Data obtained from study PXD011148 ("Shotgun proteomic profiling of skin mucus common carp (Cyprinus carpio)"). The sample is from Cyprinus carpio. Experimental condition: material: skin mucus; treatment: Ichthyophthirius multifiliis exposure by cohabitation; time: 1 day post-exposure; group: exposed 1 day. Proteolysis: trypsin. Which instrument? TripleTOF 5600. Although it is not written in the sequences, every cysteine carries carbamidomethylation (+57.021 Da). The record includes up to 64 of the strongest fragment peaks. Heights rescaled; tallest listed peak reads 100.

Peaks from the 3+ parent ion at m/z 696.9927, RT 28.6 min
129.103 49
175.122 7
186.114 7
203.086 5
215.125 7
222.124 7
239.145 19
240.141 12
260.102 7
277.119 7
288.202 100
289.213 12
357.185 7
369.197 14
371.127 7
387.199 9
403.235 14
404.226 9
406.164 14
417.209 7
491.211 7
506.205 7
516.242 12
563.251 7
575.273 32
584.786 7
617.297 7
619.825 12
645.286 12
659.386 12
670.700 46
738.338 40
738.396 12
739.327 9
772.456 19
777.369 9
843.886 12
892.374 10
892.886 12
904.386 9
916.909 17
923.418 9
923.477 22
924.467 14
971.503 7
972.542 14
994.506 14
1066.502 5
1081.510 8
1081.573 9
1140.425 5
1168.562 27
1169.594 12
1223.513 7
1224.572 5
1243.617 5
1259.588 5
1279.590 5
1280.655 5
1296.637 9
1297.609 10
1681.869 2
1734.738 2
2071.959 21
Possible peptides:
1) QKFEEMQSSAGKYGDDLR 99%
Intensity explained: 47%; Bond coverage: 12 of 17; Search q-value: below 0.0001
Fragment annotation: 175.122 is y1+, 288.202 is y2+, 403.235 is y3+, 575.273 is y5+, 738.338 is y6+, 994.506 is y9+, 1081.510 is y10+, 1168.562 is y11+, 584.786 is y11++, 1296.637 is y12+, 916.909 is y16++, 404.226 is b3+, 1223.513 is b11+, 843.886 is b15++, 1279.590 is y12-NH3+, 387.199 is b3-NH3+, 516.242 is b4-NH3+, 645.286 is b5-NH3+, 904.386 is b7-NH3+, 777.369 is b14-H2O++, 892.374 is b16-H2O++, 892.886 is b16-NH3++, 277.119 is FE internal, 406.164 is FEE internal